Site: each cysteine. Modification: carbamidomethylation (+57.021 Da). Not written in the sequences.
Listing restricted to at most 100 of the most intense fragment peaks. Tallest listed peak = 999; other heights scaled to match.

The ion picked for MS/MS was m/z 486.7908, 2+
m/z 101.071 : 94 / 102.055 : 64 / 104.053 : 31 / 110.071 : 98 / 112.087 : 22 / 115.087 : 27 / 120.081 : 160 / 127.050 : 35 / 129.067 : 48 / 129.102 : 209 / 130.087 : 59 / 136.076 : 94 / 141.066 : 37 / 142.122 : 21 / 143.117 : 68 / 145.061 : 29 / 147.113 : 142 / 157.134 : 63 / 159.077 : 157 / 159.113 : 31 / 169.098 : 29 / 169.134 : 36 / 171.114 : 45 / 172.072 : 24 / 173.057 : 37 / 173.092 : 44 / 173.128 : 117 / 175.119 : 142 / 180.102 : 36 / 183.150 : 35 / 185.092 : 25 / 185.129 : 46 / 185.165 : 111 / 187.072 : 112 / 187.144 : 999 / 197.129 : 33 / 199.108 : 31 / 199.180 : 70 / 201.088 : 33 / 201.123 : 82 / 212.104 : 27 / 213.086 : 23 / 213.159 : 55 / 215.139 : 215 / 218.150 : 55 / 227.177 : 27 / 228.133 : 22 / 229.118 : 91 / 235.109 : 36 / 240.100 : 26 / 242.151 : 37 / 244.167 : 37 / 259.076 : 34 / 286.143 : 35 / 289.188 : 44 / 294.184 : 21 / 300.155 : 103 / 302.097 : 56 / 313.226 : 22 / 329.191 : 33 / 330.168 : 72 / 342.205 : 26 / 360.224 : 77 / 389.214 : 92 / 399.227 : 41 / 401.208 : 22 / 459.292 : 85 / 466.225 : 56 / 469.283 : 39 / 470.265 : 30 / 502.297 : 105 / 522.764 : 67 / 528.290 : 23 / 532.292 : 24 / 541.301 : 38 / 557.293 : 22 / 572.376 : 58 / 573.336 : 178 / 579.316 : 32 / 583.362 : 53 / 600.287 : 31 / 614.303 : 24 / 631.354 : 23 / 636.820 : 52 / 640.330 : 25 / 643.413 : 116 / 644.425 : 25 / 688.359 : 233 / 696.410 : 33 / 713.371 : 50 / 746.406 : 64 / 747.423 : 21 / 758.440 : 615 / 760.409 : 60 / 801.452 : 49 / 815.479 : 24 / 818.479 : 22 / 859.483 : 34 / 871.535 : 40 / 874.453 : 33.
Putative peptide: TLDALVAAAK
Probability: 99%
Elemental formula: C43H77N11O14
Calculated mass: 971.5651 Da
Precursor error: +2.0 ppm
Intensity explained: 43%
Bond coverage: 9 of 9
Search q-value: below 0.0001
Stretches of unproven order: none
Assigned peaks:
147.113,y1
218.150,y2
289.188,y3
360.224,y4
459.292,y5
572.376,y6
643.413,y7
758.440,y8
871.535,y9
215.139,b2
330.168,b3
401.208,b4
129.102,y1-18
130.087,y1-17
201.123,y2-17
197.129,b2-18
187.144,a2
242.151,VAA internal
300.155,LDA internal
399.227,DALV internal

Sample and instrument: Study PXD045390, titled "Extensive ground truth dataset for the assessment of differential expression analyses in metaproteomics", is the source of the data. Protease for the digest: trypsin. Setup: Orbitrap Exploris 480, HCD.